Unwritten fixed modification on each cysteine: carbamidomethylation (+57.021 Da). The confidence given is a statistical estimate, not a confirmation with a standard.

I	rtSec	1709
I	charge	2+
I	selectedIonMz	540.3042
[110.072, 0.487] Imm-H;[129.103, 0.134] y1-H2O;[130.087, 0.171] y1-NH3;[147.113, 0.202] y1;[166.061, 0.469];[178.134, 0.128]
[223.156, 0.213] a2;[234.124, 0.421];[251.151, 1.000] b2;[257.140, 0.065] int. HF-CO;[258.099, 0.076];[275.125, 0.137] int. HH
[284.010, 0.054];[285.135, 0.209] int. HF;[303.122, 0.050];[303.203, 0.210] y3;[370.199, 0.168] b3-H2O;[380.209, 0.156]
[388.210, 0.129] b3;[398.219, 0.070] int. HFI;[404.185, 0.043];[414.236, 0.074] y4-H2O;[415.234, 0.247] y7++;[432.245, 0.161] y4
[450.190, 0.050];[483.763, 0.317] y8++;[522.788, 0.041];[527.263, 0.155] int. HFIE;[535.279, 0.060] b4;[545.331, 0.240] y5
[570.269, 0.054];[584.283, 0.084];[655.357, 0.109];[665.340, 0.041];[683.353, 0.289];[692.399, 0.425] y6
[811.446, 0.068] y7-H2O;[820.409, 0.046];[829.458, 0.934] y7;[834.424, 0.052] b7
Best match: IHHFIEGVK
Probability: 99%
Theoretical neutral mass: 1078.5924 Da
Explained intensity: 74%
Cleavages seen: 8 of 8
Protein match: Interferon-induced protein with tetratricopeptide repeats 2 (IFIT2, P09913)

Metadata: organism=Homo sapiens. Peptide fragmentation: HCD.